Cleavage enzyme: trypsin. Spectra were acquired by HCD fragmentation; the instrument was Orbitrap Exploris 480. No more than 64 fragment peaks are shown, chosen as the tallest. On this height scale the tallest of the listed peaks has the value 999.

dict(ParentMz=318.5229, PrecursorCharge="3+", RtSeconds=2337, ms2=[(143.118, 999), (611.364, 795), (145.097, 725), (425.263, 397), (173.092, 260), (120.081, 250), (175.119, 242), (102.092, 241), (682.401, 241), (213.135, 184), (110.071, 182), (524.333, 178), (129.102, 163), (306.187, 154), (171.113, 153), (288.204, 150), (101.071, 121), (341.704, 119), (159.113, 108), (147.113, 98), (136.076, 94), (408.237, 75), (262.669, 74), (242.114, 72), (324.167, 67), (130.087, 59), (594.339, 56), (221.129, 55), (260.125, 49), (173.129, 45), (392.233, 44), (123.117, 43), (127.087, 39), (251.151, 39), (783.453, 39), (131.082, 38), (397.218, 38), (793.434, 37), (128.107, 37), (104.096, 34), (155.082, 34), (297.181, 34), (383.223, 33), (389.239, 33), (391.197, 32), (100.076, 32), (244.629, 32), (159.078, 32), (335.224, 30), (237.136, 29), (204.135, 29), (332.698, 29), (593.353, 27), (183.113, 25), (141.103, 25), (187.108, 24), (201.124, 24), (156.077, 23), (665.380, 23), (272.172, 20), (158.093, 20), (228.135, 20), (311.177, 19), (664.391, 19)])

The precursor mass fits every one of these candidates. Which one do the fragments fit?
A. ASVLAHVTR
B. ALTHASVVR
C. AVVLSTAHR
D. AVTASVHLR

D, which is AVTASVHLR.

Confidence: 99%
Identified fragments: 175.119 y1; 288.204 y2; 425.263 y3; 213.135 y3++; 524.333 y4; 262.669 y4++; 611.364 y5; 306.187 y5++; 682.401 y6; 341.704 y6++; 783.453 y7; 392.233 y7++; 171.113 b2; 158.093 y1-NH3; 408.237 y3-NH3; 593.353 y5-H2O; 594.339 y5-NH3; 297.181 y5-H2O++; 664.391 y6-H2O; 665.380 y6-NH3; 332.698 y6-H2O++; 383.223 y7-H2O++; 143.118 a2; 131.082 int(AS-CO); 145.097 int(TA-CO); 155.082 int(TA-H2O); 159.078 int(AS); 159.113 int(SV-CO); 173.092 int(TA); 173.129 int(VT-CO); 183.113 int(VT-H2O); 187.108 int(SV); 201.124 int(VT); 237.136 int(VH); 242.114 int(TAS-H2O); 251.151 int(HL); 260.125 int(TAS); 324.167 int(SVH); 110.071 H immonium